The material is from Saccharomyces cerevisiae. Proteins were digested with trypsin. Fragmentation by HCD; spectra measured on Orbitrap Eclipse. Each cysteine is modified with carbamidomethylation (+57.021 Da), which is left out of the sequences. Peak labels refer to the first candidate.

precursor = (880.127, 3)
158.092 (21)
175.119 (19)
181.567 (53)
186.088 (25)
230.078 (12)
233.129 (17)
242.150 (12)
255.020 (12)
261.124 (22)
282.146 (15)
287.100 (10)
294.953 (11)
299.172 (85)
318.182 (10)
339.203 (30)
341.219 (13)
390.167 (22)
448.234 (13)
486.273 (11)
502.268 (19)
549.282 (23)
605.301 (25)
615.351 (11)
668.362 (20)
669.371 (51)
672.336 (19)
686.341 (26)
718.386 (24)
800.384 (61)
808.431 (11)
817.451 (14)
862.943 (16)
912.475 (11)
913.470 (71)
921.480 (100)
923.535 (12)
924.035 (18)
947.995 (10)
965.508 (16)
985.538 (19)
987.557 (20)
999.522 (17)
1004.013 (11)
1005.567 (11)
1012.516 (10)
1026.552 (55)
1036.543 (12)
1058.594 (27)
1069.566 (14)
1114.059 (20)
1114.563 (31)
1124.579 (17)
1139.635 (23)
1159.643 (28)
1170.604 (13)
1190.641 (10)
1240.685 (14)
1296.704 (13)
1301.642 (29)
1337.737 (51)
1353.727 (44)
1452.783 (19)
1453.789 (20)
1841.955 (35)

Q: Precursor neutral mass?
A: 2637.359 Da, obtained as 3 × (m/z − 1.00728).

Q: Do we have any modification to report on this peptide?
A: Yes, modified as follows: acetylation on K7.

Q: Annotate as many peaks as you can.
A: 175.12 y1 +R | 448.23 y3 +CL | 549.28 y4 +T | 686.34 y5 +H | 800.38 y6 +N | 913.47 y7 +L | 1026.55 y8 +L | 1139.64 y9 +L | 1240.69 y10 +T | 1337.74 y11 +P | 669.37 y11(2+) | 862.94 y15(2+) | 948.00 y16(2+) +K[+42.0106] | 1012.52 y17(2+) +E | 261.12 b2 +YP | 502.27 b4 +IQ | 615.35 b5 +I | 985.54 b8 +EK[+42.0106]A | 1301.64 b11 +SND | 158.09 y1-NH3 | 1124.58 y19-NH3(2+) | 1036.54 b18-H2O(2+) | 233.13 a2 | 230.08 ND internal | 242.15 IQ internal | 339.20 PIQ internal | 341.22 LLN internal

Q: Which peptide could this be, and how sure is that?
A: YPIQIEK[+42.0106]ASNDPTLLLNHTCLR
Conf.: confident, 99%

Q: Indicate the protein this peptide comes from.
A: Glyoxalase I (GLO1, P50107), residues 8 to 29.

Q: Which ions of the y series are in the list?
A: y1, y3, y4, y5, y6, y7, y8, y9, y10, y11, y15, y16 and y17.

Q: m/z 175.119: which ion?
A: m/z 175.119 is due to y1, that is, the last residue (R), charge 1+.